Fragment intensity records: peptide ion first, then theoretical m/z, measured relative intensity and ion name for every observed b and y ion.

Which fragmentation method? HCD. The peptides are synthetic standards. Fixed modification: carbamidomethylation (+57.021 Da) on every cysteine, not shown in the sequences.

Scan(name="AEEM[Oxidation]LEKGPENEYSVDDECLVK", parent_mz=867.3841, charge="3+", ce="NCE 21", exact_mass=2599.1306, mass_to_charge=[147.11, 201.09, 246.18, 330.13, 359.27, 477.16, 489.23, 519.30, 532.75, 565.76, 590.25, 614.28, 622.78, 648.34, 687.30, 719.29, 735.82, 763.37, 768.83, 812.35, 847.39, 848.87, 861.88, 877.38, 878.39, 904.41, 919.39, 941.43, 976.91, 977.46, 1005.95, 1041.43, 1062.49, 1064.49, 1121.44, 1130.50, 1136.01, 1177.99, 1200.53, 1227.56, 1244.55, 1356.60, 1373.59, 1470.64, 1536.65], rel=[22, 15, 9, 8, 5, 9, 2, 8, 6, 6, 14, 20, 15, 8, 100, 20, 6, 18, 43, 28, 11, 8, 5, 14, 94, 5, 11, 14, 3, 45, 17, 3, 11, 95, 3, 12, 14, 5, 12, 48, 5, 8, 11, 3, 3], ann=["y1", "b2", "y2", "b3", "y3", "b4", "y8(2+)", "y4", "y9(2+)", "b10(2+)", "b5", "y10(2+)", "b11(2+)", "y5", "b12(2+)", "b6", "y12(2+)", "y6", "b13(2+)", "b14(2+)", "b7", "y14(2+)", "b15(2+)", "y15(2+)", "y7", "b8", "b16(2+)", "y16(2+)", "b17(2+)", "y8", "y17(2+)", "b18(2+)", "y18(2+)", "y9", "b19(2+)", "b10", "y19(2+)", "b20(2+)", "y20(2+)", "y10", "b11", "y11", "b12", "y12", "b13"])

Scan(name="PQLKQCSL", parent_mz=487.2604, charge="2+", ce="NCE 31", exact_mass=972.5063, mass_to_charge=[132.10, 219.13, 226.12, 339.20, 378.20, 379.16, 421.71, 507.22, 595.36, 635.32, 748.40, 755.39, 876.46], rel=[23, 27, 100, 31, 11, 17, 8, 9, 14, 42, 70, 13, 37], ann=["y1", "y2", "b2", "b3", "b6(2+)", "y3", "b7(2+)", "y4", "b5", "y5", "y6", "b6", "y7"])

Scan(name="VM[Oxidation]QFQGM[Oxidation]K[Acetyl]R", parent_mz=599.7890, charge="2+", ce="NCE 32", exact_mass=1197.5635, mass_to_charge=[175.12, 247.11, 345.22, 375.17, 476.74, 492.26, 522.24, 549.28, 550.25, 650.30, 677.34, 824.41, 952.47], rel=[33, 82, 20, 44, 9, 9, 13, 91, 38, 6, 72, 85, 100], ann=["y1", "b2", "y2", "b3", "y7(2+)", "y3", "b4", "y4", "y8(2+)", "b5", "y5", "y6", "y7"])

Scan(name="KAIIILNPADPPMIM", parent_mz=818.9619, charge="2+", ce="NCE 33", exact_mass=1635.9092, mass_to_charge=[150.06, 200.14, 263.14, 313.22, 394.18, 426.31, 432.29, 467.81, 491.24, 525.32, 539.39, 573.85, 588.29, 622.37, 652.48, 703.32, 766.52, 863.57, 871.41, 934.61, 1049.64, 1146.69, 1374.78], rel=[6, 2, 18, 8, 1, 19, 2, 1, 14, 9, 22, 18, 100, 5, 23, 2, 28, 2, 7, 9, 61, 5, 8], ann=["y1", "b2", "y2", "b3", "y3", "b4", "b8(2+)", "b9(2+)", "y4", "b10(2+)", "b5", "b11(2+)", "y5", "b12(2+)", "b6", "y6", "b7", "b8", "y8", "b9", "b10", "b11", "b13"])

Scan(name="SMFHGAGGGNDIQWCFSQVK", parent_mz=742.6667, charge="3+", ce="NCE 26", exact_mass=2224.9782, mass_to_charge=[147.11, 219.08, 246.18, 366.15, 374.24, 384.69, 458.69, 461.27, 477.73, 503.21, 516.20, 541.76, 560.23, 572.75, 598.30, 608.34, 631.27, 636.77, 729.81, 745.31, 768.37, 809.83, 916.37, 954.45, 1031.40, 1082.51, 1144.48, 1272.54], rel=[20, 5, 12, 12, 9, 5, 4, 29, 17, 6, 81, 11, 2, 11, 2, 32, 10, 11, 12, 5, 68, 6, 10, 100, 98, 60, 30, 22], ann=["y1", "b2", "y2", "b3", "y3", "y6(2+)", "b10(2+)", "y4", "y7(2+)", "b4", "b11(2+)", "y8(2+)", "b5", "b12(2+)", "y9(2+)", "y5", "b6", "b13(2+)", "b14(2+)", "b8", "y6", "b15(2+)", "b10", "y7", "b11", "y8", "b12", "b13"])

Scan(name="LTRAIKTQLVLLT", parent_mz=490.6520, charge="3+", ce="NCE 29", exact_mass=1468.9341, mass_to_charge=[120.07, 215.14, 233.15, 342.23, 371.24, 392.76, 442.28, 456.78, 513.33, 555.36, 562.86, 619.40, 675.95, 683.46, 784.50, 912.56, 1025.65, 1124.71, 1237.80], rel=[100, 16, 13, 1, 4, 4, 8, 6, 36, 47, 42, 66, 13, 25, 3, 4, 5, 2, 1], ann=["y1", "b2", "y2", "b6(2+)", "b3", "b7(2+)", "b4", "b8(2+)", "b9(2+)", "b5", "b10(2+)", "b11(2+)", "b12(2+)", "b6", "b7", "b8", "b9", "b10", "b11"])

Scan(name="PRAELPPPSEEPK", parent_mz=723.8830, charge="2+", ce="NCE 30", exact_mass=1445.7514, mass_to_charge=[147.11, 244.17, 254.16, 332.69, 373.21, 381.22, 454.24, 502.25, 537.78, 567.32, 602.30, 650.83, 664.38, 686.34, 761.43, 783.39, 880.44, 993.53, 1074.56, 1203.60], rel=[8, 100, 7, 9, 7, 3, 12, 3, 2, 32, 8, 2, 11, 6, 2, 11, 28, 3, 18, 80], ann=["y1", "y2", "b2", "b6(2+)", "y3", "b7(2+)", "b4", "y4", "b10(2+)", "b5", "b11(2+)", "b12(2+)", "b6", "y6", "b7", "y7", "y8", "y9", "b10", "b11"])

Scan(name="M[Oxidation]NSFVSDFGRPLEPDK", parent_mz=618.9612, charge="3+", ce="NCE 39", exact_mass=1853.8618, mass_to_charge=[147.11, 262.09, 262.14, 349.12, 359.19, 488.24, 529.79, 587.30, 630.81, 680.35, 698.37, 753.88, 797.40, 854.47, 911.49, 1058.56, 1173.59, 1260.62, 1359.69], rel=[73, 52, 39, 14, 100, 9, 21, 10, 33, 22, 15, 6, 7, 6, 17, 24, 13, 43, 11], ann=["y1", "b2", "y2", "b3", "y3", "y4", "y9(2+)", "y10(2+)", "y11(2+)", "y12(2+)", "y6", "y13(2+)", "y14(2+)", "y7", "y8", "y9", "y10", "y11", "y12"])

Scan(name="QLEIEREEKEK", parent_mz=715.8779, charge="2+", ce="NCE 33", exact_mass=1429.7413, mass_to_charge=[147.11, 242.15, 276.16, 371.19, 404.25, 530.79, 533.29, 595.31, 642.83, 651.85, 818.44, 898.46, 947.48, 1027.51, 1060.56, 1155.60, 1189.61, 1284.64, 1302.69], rel=[67, 47, 73, 33, 40, 13, 13, 27, 87, 47, 33, 20, 40, 53, 53, 73, 100, 40, 33], ann=["y1", "b2", "y2", "b3", "y3", "y8(2+)", "y4", "y9(2+)", "b10(2+)", "y10(2+)", "y6", "b7", "y7", "b8", "y8", "b9", "y9", "b10", "y10"])

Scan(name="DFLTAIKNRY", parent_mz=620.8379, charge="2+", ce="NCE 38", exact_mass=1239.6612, mass_to_charge=[182.08, 263.10, 338.18, 376.19, 382.72, 433.25, 452.23, 477.23, 489.79, 580.32, 693.40, 764.44, 865.49, 978.57], rel=[9, 69, 7, 9, 5, 17, 17, 5, 6, 43, 44, 58, 100, 33], ann=["y1", "b2", "y2", "b3", "y6(2+)", "y7(2+)", "y3", "b4", "y8(2+)", "y4", "y5", "y6", "y7", "y8"])

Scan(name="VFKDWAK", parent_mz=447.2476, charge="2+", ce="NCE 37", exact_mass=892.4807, mass_to_charge=[147.11, 218.15, 247.14, 324.18, 397.71, 404.23, 490.27, 519.26, 647.35, 676.35, 794.42], rel=[48, 53, 9, 5, 18, 80, 8, 100, 89, 1, 55], ann=["y1", "y2", "b2", "y5(2+)", "y6(2+)", "y3", "b4", "y4", "y5", "b5", "y6"])